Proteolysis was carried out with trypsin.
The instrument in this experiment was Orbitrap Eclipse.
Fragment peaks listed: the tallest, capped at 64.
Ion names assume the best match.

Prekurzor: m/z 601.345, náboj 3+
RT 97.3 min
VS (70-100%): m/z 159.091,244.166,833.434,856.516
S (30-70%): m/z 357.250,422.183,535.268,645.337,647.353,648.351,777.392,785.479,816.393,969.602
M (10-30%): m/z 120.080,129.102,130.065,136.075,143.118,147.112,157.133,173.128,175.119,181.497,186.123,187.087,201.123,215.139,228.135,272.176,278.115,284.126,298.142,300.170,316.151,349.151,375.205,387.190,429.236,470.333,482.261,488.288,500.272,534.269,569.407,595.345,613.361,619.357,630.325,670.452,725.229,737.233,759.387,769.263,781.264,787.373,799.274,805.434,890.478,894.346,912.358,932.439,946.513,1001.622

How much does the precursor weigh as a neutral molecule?
Mass (neutral) 1801.013 Da, computed as (m/z − 1.00728) × 3.

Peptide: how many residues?
Residues: 16.

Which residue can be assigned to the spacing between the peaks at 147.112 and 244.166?
Spacing 97.054 -> proline (P), residue mass 97.053.

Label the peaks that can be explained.
y1-18 129.102
imm. Y 136.075
y1 147.112
imm. W 159.091
int TV-28 173.128
b2 186.123
int TV 201.123
y2 244.166
a3 272.176
int NY 278.115
int DTV-18 298.142
b3 300.170
int DTV 316.151
int NYA 349.151
y3 357.250
int ADTV 387.190
int DTVL 429.236
y4 470.333
b9-18^2+ 500.272
b5 534.269
y5 569.407
precursor-18^3+ 595.345
a6 619.357
b6-17 630.325
b6 647.353
y6 670.452
y7 785.479
a7 805.434
b7 833.434
y8 856.516
b8 946.513
y9 969.602

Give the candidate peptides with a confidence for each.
{"GKNYAIWLADTVLLPK": 0.99}

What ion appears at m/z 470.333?
It is y4 at m/z 470.333: the last 4 residues (LLPK), charge 1+.

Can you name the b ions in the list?
b2, b3, b5, b6, b7 and b8.

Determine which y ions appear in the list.
y1, y2, y3, y4, y5, y6, y7, y8 and y9.

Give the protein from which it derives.
FACT complex subunit (FACT140, A0A125YHC4), residues 471 to 486.